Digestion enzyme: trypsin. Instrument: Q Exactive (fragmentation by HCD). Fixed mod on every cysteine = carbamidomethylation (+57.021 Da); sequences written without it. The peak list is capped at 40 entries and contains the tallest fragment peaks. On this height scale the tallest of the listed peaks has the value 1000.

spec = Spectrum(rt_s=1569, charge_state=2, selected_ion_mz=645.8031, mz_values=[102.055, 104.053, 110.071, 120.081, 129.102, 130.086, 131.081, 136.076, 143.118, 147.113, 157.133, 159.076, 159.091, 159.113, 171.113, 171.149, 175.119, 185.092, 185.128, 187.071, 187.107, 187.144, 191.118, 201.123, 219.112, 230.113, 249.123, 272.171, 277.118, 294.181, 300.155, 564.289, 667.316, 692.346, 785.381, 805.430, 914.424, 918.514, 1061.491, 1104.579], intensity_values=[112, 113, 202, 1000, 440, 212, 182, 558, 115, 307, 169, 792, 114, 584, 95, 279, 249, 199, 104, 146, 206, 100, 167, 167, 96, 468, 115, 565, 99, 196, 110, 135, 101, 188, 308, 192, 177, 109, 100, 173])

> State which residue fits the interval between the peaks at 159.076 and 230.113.
The residue mass of alanine (A) is 71.037, which matches the gap of 71.037.

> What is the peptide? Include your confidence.
- TGAFEGGFTEFK, probability 99%

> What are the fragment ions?
102.055 is imm(E) | 120.081 is imm(F) | 129.102 is y1-H2O | 130.086 is y1-NH3 | 131.081 is a2 | 147.113 is y1 | 159.076 is b2 | 230.113 is b3 | 294.181 is y2 | 785.381 is y7 | 914.424 is y8 | 1061.491 is y9

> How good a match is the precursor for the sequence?
Since the calculated m/z is 645.8037, the error works out to -0.9 ppm.

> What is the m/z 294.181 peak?
For m/z 294.181, the assignment is y2: the last 2 residues (FK), charge 1+.